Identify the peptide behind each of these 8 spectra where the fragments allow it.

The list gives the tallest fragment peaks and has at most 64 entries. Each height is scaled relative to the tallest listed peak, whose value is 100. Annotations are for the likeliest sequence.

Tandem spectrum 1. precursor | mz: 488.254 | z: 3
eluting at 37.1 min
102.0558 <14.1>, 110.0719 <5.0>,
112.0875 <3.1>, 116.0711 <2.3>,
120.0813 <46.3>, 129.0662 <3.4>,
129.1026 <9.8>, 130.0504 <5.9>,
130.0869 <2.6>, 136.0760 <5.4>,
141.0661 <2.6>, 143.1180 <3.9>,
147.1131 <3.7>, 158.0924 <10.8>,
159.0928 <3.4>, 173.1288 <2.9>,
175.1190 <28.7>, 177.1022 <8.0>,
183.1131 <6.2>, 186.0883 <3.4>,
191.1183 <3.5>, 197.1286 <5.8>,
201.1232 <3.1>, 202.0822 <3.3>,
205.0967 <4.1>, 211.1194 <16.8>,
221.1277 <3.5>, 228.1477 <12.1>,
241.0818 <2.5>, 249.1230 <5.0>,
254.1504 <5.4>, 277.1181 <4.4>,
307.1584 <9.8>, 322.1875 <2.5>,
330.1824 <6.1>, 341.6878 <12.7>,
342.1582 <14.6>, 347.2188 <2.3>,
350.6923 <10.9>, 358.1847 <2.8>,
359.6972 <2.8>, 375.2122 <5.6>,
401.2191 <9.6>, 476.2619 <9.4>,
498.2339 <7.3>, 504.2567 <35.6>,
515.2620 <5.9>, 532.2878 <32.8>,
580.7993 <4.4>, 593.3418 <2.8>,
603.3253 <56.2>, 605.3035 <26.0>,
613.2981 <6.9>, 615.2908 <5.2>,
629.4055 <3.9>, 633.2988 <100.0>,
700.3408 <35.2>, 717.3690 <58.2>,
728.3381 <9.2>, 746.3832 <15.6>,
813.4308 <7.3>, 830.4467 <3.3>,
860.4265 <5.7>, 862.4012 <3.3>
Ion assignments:
mz,ion
175.1190,y1 +R
322.1875,y2 +F
532.2878,y4 +D(-18.01)L
603.3253,y5 +A
717.3690,y6 +N
830.4467,y7 +L
228.1477,b2 +AR
375.2122,b3 +F
504.2567,b4 +E
633.2988,b5 +E
746.3832,b6 +L
860.4265,b7 +N
158.0924,y1-NH3
515.2620,y4-NH3
700.3408,y6-NH3
813.4308,y7-NH3
211.1194,b2-NH3
358.1847,b3-NH3
615.2908,b5-H2O
347.2188,a3
476.2619,a4
605.3035,a5
186.0883,int(NA)
249.1230,int(FE-CO)
277.1181,int(FE)
102.0558,E immonium
112.0875,R-NH3 immonium
120.0813,F immonium
Leading candidate: ARFEELNAD(-18.01)LFR
Confidence in the match: high
Modifications: dehydration on D9
Backbone bonds with an ion: 9 of 11

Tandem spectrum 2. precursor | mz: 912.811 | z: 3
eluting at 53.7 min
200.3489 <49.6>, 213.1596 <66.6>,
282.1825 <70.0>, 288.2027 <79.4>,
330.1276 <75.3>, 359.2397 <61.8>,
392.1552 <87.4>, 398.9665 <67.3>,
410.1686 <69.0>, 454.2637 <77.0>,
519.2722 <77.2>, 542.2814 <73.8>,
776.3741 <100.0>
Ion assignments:
mz,ion
288.2027,y2 +IR
359.2397,y3 +A
519.2722,y4 +C(+57.02)
776.3741,y6 +EQ
213.1596,b2 +IV
542.2814,b5 +EEA
282.1825,int(IAP)
330.1276,int(EEA)
454.2637,int(PATIA)
Leading candidate: IVEEAPATIAPLAIFEFM(+15.99)EQC(+57.02)AIR picked at isotope +1
Confidence in the match: moderate

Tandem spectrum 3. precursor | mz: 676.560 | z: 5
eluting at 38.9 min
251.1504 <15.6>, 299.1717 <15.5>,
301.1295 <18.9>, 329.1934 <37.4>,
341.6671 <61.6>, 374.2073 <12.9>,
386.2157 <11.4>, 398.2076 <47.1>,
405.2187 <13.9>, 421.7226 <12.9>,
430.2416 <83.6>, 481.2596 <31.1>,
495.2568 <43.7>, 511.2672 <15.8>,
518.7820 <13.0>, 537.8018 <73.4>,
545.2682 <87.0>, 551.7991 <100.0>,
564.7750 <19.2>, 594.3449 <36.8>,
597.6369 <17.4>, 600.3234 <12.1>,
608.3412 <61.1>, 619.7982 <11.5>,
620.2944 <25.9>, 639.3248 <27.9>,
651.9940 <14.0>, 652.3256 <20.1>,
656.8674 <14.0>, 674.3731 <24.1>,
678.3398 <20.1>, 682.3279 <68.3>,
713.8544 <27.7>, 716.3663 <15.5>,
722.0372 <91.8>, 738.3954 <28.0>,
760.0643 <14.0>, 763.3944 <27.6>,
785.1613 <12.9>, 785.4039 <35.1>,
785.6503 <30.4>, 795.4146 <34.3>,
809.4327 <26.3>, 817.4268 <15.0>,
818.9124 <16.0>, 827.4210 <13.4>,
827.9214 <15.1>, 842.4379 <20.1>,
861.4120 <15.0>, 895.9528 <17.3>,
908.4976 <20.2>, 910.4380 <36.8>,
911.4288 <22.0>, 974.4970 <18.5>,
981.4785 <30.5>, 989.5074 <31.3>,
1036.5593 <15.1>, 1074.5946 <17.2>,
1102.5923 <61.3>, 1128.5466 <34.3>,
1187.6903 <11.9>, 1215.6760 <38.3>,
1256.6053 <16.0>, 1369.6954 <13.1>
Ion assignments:
mz,ion
329.1934,y3 +PGR
430.2416,y4 +T
545.2682,y5 +D
682.3279,y6 +H
341.6671,y6++
795.4146,y7 +L
398.2076,y7++
910.4380,y8 +D
981.4785,y9 +A
1128.5466,y10 +F
564.7750,y10++
1256.6053,y11 +Q
678.3398,y12++ +V
713.8544,y13++ +A
763.3944,y14++ +V
827.4210,y15++ +Q
895.9528,y16++ +H
597.6369,y16+++
651.9940,y17+++ +Y
722.0372,y19+++ +PI
842.4379,b6
421.7226,b6++
989.5074,b7 +F
495.2568,b7++
1102.5923,b8 +L
551.7991,b8++
1215.6760,b9 +I
608.3412,b9++
656.8674,b10++ +P
619.7982,y11-H2O++
620.2944,y11-NH3++
818.9124,y15-NH3++
1074.5946,a8
251.1504,int(LH)
299.1717,int(QVA)
301.1295,int(YH)
374.2073,int(PIY)
511.2672,int(PIYH)
639.3248,int(PIYHQ)
738.3954,int(PIYHQV)
652.3256,y17+++ isotope
827.9214,y15++ isotope
Leading candidate: (+57.02)-LKEREEFLIPIYHQVAVQFADLHDTPGR
Confidence in the match: low

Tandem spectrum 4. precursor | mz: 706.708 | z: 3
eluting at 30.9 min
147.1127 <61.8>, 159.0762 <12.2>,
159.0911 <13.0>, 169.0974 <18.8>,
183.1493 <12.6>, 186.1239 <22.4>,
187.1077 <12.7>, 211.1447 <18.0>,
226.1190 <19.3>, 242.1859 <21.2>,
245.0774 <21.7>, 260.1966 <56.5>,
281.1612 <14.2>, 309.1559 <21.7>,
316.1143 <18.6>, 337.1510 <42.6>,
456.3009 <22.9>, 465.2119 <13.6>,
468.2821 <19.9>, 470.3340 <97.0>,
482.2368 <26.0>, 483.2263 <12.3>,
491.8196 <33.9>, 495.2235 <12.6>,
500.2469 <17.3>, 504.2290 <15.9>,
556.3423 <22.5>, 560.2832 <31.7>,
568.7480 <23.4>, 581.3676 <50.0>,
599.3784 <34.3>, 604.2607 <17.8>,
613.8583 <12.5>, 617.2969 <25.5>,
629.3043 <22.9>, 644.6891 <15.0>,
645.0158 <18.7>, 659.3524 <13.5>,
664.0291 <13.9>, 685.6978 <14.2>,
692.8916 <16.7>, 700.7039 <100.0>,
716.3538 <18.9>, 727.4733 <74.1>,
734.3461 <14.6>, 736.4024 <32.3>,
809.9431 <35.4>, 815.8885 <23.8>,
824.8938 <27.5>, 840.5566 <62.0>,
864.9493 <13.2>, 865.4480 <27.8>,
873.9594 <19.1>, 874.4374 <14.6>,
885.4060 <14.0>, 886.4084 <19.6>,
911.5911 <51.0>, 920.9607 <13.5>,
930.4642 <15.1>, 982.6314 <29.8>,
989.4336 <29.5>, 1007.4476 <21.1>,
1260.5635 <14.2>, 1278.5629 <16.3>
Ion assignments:
mz,ion
147.1127,y1 +K
260.1966,y2 +I
470.3340,y4 +PI
599.3784,y5 +E
727.4733,y6 +K
840.5566,y7 +L
911.5911,y8 +A
456.3009,y8++
982.6314,y9 +A
491.8196,y9++
556.3423,y10++ +E
613.8583,y11++ +D
692.8916,y13++ +SA
736.4024,y14++ +S
809.9431,y15++ +F
873.9594,y16++ +Q
644.6891,y18+++ +GK
500.2469,b4
734.3461,b6 +FS
1007.4476,b9 +SAD
504.2290,b9++
568.7480,b10++ +E
604.2607,b11++ +A
1278.5629,b12 +A
824.8938,b15++ +LKE
242.1859,y2-H2O
581.3676,y5-H2O
864.9493,y16-H2O++
865.4480,y16-NH3++
482.2368,b4-H2O
483.2263,b4-NH3
629.3043,b5-H2O
989.4336,b9-H2O
495.2235,b9-H2O++
1260.5635,b12-H2O
815.8885,b15-H2O++
920.9607,b17-H2O++
159.0762,a1
700.7039,precursor-H2O+++
183.1493,int(PI-CO)
186.1239,int(GK)
211.1447,int(PI)
245.0774,int(DE)
316.1143,int(ADE)
468.2821,int(LKEP)
Leading candidate: (+57.02)-EGKQFSSADEAALKEPIIK
Confidence in the match: very low
Other contenders: EGK(+57.02)QFSSADEAALKEPIIK (very low); E(+57.02)GKQFSSADEAALKEPIIK (very low)
Positional isomers that this scan does not fully resolve.

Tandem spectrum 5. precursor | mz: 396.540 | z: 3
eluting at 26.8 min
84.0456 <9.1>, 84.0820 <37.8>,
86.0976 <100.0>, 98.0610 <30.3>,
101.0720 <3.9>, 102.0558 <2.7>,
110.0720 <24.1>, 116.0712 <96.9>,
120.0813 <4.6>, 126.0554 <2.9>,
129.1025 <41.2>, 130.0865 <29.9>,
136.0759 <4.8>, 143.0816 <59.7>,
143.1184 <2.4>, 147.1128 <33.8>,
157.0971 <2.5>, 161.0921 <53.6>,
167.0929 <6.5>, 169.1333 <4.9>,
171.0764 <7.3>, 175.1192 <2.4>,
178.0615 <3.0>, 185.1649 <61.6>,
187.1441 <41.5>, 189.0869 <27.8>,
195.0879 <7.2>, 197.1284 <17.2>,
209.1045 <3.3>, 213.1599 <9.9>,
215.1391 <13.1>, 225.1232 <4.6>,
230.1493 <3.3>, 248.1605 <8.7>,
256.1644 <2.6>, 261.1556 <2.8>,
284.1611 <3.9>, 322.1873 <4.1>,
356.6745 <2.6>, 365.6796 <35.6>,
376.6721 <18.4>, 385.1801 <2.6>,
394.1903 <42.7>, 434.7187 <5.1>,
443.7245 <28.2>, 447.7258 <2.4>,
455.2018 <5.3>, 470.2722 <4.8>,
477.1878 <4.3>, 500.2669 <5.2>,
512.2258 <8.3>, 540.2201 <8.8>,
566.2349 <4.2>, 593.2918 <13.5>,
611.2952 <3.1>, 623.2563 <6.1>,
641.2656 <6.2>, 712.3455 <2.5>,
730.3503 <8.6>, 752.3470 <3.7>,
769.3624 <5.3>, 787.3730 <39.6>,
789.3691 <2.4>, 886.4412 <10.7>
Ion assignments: no assignments
Leading candidate: not identified

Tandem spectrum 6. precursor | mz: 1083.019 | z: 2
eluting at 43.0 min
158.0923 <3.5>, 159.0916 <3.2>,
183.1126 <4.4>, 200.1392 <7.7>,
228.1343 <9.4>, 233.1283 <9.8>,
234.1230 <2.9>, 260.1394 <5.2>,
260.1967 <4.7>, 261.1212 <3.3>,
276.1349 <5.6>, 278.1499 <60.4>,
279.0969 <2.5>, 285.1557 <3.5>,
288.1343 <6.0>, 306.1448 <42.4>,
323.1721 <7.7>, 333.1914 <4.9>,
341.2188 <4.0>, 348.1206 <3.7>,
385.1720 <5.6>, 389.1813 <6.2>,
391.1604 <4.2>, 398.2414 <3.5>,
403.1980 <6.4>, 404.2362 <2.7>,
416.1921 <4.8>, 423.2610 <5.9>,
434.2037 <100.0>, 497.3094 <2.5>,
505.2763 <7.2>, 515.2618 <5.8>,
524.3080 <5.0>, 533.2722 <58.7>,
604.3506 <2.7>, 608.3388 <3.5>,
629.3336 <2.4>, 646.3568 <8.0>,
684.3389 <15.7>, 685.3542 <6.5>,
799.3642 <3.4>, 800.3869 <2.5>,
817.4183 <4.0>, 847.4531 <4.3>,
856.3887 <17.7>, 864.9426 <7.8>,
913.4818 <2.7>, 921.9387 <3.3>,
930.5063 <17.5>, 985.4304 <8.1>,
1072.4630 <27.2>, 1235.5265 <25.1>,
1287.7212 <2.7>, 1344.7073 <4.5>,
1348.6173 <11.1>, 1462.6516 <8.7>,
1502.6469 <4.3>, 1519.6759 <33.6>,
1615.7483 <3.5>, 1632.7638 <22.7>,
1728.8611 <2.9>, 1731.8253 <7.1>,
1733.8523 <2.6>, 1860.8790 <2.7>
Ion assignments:
mz,ion
260.1967,y2 +LK
423.2610,y3 +Y
524.3080,y4 +T
684.3389,y5 +C(+57.02)
799.3642,y6 +D
856.3887,y7 +G
985.4304,y8 +E
1072.4630,y9 +S
1235.5265,y10 +Y
1348.6173,y11 +L
1462.6516,y12 +N
1519.6759,y13 +G
1632.7638,y14 +L
1731.8253,y15 +V
306.1448,b2 +(+57.02)-TF
434.2037,b3 +Q
533.2722,b4 +V
646.3568,b5 +L
817.4183,b7 +GN
930.5063,b8 +L
1502.6469,y13-NH3
921.9387,y16-NH3++
288.1343,b2-H2O
416.1921,b3-H2O
515.2618,b4-H2O
629.3336,b5-NH3
800.3869,b7-NH3
913.4818,b8-NH3
278.1499,a2
505.2763,a4
200.1392,int(QV-CO)
228.1343,int(QV)
276.1349,int(FQ)
285.1557,int(LGN)
341.2188,int(QVL)
398.2414,int(QVLG)
Leading candidate: (+57.02)-TFQVLGNLYSEGDC(+57.02)TYLK
Confidence in the match: moderate

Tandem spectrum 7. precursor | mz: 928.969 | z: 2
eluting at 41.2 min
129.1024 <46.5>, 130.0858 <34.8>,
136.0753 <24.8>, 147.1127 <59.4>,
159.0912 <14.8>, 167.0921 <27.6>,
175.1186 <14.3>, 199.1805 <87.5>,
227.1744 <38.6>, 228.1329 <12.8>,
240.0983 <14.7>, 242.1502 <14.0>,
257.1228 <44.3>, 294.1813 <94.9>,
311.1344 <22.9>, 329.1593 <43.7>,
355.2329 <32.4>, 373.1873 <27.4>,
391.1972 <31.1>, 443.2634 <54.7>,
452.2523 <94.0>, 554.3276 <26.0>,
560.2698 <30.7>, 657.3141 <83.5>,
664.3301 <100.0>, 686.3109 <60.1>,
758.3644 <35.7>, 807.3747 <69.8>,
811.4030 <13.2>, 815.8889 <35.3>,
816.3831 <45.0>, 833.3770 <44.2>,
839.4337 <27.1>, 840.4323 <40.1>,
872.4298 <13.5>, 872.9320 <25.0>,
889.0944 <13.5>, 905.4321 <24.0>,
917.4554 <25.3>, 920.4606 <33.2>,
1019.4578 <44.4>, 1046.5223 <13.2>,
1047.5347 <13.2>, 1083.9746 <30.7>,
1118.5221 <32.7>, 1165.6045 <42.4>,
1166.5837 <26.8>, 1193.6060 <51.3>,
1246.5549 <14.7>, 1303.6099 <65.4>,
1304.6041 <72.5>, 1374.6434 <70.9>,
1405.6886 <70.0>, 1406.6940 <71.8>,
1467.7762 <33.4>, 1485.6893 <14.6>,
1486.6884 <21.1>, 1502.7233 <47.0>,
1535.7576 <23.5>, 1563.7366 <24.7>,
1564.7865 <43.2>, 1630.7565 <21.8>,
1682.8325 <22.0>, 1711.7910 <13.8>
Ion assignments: no assignments
Leading candidate: unidentified

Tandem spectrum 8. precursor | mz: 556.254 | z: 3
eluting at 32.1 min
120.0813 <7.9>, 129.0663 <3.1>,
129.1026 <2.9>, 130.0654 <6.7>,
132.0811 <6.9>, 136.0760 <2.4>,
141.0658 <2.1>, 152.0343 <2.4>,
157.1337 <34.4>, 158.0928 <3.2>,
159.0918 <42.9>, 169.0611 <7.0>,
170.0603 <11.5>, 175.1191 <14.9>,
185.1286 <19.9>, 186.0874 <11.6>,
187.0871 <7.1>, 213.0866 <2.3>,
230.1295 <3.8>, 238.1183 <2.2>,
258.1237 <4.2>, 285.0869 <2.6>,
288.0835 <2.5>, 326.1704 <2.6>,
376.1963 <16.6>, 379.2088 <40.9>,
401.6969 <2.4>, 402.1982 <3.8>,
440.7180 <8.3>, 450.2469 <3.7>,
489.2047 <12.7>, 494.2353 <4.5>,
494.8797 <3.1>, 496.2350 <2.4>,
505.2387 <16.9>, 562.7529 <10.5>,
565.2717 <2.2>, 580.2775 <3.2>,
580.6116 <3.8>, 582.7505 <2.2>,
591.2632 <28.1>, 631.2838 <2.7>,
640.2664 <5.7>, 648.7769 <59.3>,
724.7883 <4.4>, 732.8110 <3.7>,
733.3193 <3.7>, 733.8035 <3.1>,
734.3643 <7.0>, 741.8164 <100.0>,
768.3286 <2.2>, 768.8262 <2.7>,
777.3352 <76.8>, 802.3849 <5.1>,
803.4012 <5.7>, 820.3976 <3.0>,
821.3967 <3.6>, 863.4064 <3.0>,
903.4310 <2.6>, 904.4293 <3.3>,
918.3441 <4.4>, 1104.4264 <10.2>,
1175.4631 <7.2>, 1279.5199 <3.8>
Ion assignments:
mz,ion
175.1191,y1 +R
379.2088,y3 +GF
494.2353,y4 +D
376.1963,y6++ +TR
440.7180,y7++ +E
505.2387,y8++ +E
591.2632,y9++ +D(+57.02)
648.7769,y10++ +D
741.8164,y11++ +W
494.8797,y11+++
777.3352,y12++ +A
185.1286,b2 +IA
158.0928,y1-NH3
734.3643,y6-NH3
863.4064,y7-NH3
496.2350,y8-H2O++
582.7505,y9-NH3++
1279.5199,y10-NH3
732.8110,y11-H2O++
768.3286,y12-H2O++
768.8262,y12-NH3++
157.1337,a2
230.1295,int(AW-CO)
258.1237,int(AW)
288.0835,int(DD(+57.02))
120.0813,F immonium
159.0918,W immonium
733.3193,y11-H2O++ isotope
Leading candidate: IAWDD(+57.02)EETRDGFR
Confidence in the match: low
Other contenders: IAWD(+57.02)DEETRDGFR (very low)
Positional isomers that this scan does not fully resolve.

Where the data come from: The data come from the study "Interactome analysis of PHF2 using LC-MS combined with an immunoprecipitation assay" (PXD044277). Organism(s): Homo sapiens. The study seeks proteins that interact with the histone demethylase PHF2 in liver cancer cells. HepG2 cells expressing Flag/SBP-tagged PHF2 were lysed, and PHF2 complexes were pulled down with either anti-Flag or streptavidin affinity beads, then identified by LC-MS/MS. Conditions of this sample: strain: HepG2; material: cells; genotype: overexpression of Flag/SBP-tagged PHF2; extract: streptavidin affinity pull-down; treatment: bait: Flag/SBP-PHF2. Digested with trypsin. Mass spectrometer Q Exactive, fragmentation HCD.